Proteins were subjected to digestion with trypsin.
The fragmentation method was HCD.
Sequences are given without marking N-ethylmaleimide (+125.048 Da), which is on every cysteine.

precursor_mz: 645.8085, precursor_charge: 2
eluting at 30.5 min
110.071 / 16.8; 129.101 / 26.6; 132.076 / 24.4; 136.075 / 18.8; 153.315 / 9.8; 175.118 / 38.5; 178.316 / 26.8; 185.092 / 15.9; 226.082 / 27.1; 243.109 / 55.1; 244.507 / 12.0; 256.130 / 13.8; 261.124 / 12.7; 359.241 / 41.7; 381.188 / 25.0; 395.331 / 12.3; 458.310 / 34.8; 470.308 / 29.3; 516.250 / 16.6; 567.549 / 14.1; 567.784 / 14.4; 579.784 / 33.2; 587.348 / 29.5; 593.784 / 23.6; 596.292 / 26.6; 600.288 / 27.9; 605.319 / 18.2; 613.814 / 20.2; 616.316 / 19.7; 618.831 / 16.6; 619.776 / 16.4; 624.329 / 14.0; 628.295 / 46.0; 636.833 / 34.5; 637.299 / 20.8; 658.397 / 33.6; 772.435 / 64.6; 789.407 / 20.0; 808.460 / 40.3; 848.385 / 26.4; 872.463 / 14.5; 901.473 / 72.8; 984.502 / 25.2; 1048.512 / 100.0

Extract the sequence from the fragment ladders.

The precursor ion (m/z 645.8085, charge 2+) has a neutral mass of 1289.602 Da.

y ladder, starting at 19.018 for water plus a proton, read from the C-terminus:
y1 175.118: +156.100 = R
y3 359.241: +184.123 = a gap (could be A + L/I, in either order)
y4 458.310: +99.069 = V
y5 587.348: +129.038 = E
y6 658.397: +71.049 = A
y7 772.435: +114.038 = N
y8 901.473: +129.038 = E
y9 1048.512: +147.039 = M(+15.99)
Subtracting the last y ion from MH+: 242.10 = a gap (could be N + Q, in either order)

What the steps support is <242.10>M(ox)ENAEV<184.123>R; they leave the rest open.

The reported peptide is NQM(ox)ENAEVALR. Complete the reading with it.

- NQ: calculated 242.102, observed 242.10
- AL: calculated 184.121, observed 184.123
The whole peptide comes to 1289.603 Da, against 1289.602 measured.

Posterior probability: 99%
Fragment annotation: 175.12 = y1, 226.08 = b2-NH3, 243.11 = b2, 359.24 = y3, 458.31 = y4, 516.25 = y9-NH3++, 579.78 = y10-H2O++, 587.35 = y5, 613.81 = precursor-CH4SO++, 637.30 = precursor-NH3++, 658.40 = y6, 772.44 = y7, 901.47 = y8, 1048.51 = y9